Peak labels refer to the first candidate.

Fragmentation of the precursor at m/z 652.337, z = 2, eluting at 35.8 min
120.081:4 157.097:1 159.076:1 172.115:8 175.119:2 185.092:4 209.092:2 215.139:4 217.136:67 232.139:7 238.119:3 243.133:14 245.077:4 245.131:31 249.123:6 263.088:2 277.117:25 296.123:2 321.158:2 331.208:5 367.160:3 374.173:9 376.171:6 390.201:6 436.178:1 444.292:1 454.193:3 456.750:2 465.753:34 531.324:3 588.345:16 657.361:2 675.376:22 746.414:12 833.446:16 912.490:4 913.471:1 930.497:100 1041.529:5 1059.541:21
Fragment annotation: 157.10: VG internal, 159.08: SA internal, 175.12: y1, 185.09: PS internal, 215.14: IQ[Deamidated]-CO internal, 217.14: a2, 232.14: y2, 243.13: IQ[Deamidated] internal, 245.13: b2, 331.21: y3, 374.17: b3, 444.29: y4, 456.75: y10-H2O^2, 465.75: y10^2, 531.32: y5, 588.35: y6, 657.36: y7-H2O, 675.38: y7, 746.41: y8, 833.45: y9, 912.49: y10-H2O, 913.47: y10-NH3, 930.50: y10, 1041.53: y11-H2O, 1059.54: y11
Call: MIQ[Deamidated]PSASGSLVGR (confidence 99%)
Mods: deamidation on Q3
Chemical formula: C54H94N16O19S
Calculated mass: 1302.6602 Da
Intensity explained: 83%
Taxon: Homo sapiens
Precursor neutral mass: 1302.659 Da
Order not shown by the fragments: M1-I2

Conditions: Source organism: Homo sapiens. The digest was prepared with trypsin. The peptide ions were fragmented by HCD.